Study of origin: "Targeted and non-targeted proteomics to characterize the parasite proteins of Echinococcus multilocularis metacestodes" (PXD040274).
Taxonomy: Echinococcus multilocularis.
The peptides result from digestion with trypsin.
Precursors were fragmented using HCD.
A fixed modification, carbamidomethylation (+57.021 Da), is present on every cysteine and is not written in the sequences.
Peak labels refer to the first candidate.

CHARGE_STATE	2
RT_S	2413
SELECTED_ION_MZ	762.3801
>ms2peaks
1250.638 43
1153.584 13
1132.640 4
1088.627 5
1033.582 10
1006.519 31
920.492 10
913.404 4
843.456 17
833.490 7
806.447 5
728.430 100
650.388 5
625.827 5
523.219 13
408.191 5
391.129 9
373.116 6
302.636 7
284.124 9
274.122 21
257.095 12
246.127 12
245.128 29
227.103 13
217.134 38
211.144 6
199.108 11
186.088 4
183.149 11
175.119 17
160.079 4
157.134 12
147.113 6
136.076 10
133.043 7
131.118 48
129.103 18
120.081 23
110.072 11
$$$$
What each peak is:
- 175.119: y1 +R
- 728.430: y6
- 843.456: y7 +D
- 1006.519: y8 +Y
- 1153.584: y9 +F
- 1250.638: y10 +P
- 625.827: y10²⁺
- 274.122: b2 +LC
- 246.127: a2
- 183.149: internal PL-CO
- 211.144: internal PL
- 217.134: internal PF-CO
- 245.128: internal PF
- 408.191: internal PFY
- 523.219: internal PFYD
- 120.081: immonium F
- 133.043: immonium C(cam)
- 136.076: immonium Y
Interpretation: LCPFYDPLTLER (99%)
Modifications: only the fixed ones; Chemical formula: C70H106N16O20S; Theoretical neutral mass: 1522.7490 Da; Matched intensity: 65%; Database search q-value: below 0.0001; Neutral mass: 1522.746 Da; Order not fixed by the main ion series: L1-C2, P7-E11